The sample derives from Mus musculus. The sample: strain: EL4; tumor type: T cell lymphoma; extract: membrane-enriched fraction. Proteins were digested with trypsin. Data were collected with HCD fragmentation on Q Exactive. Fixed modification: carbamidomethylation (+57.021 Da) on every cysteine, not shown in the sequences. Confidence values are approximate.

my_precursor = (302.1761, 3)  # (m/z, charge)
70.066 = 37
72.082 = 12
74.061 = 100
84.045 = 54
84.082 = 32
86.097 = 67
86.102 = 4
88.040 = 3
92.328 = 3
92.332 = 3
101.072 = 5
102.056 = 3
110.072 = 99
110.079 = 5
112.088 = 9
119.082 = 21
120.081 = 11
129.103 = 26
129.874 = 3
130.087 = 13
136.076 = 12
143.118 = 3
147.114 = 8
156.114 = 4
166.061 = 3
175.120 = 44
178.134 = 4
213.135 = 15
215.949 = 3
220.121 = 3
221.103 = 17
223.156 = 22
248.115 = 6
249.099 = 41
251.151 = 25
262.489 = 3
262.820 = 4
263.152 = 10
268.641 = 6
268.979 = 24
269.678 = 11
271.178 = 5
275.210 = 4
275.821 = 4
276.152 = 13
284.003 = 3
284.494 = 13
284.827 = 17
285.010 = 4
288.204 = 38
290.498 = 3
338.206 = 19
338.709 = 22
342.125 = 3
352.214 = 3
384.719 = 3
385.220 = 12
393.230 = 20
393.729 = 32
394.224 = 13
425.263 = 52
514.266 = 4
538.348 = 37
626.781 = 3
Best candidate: TQHLHLR - confident, 99%
PTMs: none | Calculated mass: 903.5039 Da | Precursor error: +2.9 ppm | Backbone bonds with an ion: 5 of 6 | Protein match: Leukotriene A-4 hydrolase (Lta4h, P24527) | Position in protein: 19-25 | Measured neutral mass: 903.506 Da | Order not fixed by the main ion series: T1-Q2
Fragment annotation: 74.061 is a(1), 84.045 is Q-NH3 immonium, 86.097 is L/I immonium, 101.072 is Q immonium, 110.072 is H immonium, 112.088 is R-NH3 immonium, 175.120 is y(1), 213.135 is y(3)++, 223.156 is int HL-CO, 251.151 is int HL, 269.678 is y(4)++, 271.178 is y(2)-NH3, 288.204 is y(2), 338.206 is y(5)++, 425.263 is y(3), 538.348 is y(4)